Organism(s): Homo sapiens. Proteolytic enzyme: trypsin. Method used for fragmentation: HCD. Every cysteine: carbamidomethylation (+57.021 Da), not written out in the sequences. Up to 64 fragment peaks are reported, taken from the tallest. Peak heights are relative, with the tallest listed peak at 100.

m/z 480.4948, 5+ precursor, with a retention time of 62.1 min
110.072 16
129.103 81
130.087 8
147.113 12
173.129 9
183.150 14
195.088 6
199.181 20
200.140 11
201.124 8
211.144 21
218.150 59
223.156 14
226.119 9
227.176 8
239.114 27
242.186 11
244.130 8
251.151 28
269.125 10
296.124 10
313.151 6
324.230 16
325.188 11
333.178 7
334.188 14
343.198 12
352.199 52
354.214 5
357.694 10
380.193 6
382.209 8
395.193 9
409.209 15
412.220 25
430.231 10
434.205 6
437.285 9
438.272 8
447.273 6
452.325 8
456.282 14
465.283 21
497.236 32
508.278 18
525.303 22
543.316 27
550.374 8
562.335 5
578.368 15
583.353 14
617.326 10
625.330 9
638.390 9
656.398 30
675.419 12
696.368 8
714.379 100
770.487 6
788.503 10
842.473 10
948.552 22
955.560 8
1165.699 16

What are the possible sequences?
DKVISLLLTHLPLLKPGNLDAK
Conf.: 99%
Close rivals: none in contention

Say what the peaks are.
147.113 = y1+, 218.150 = y2+, 333.178 = y3+, 617.326 = y6+, 714.379 = y7+, 357.694 = y7++, 842.473 = y8+, 955.560 = y9+, 1165.699 = y11+, 583.353 = y11++, 244.130 = b2+, 343.198 = b3+, 456.282 = b4+, 543.316 = b5+, 656.398 = b6+, 129.103 = y1-H2O+, 130.087 = y1-NH3+, 200.140 = y2-H2O+, 201.124 = y2-NH3+, 696.368 = y7-H2O+, 226.119 = b2-H2O+, 325.188 = b3-H2O+, 438.272 = b4-H2O+, 525.303 = b5-H2O+, 638.390 = b6-H2O+, 770.487 = b14-NH3++, 183.150 = int(LP-CO), 199.181 = int(LL-CO), 211.144 = int(LP), 223.156 = int(HL-CO), 227.176 = int(LL), 239.114 = int(TH), 242.186 = int(LK), 251.151 = int(HL), 269.125 = int(PGN), 324.230 = int(LPL), 334.188 = int(LTH-H2O), 352.199 = int(LTH), 382.209 = int(PGNL), 452.325 = int(PLLK), 465.283 = int(LLTH), 497.236 = int(PGNLD), 110.072 = imm(H)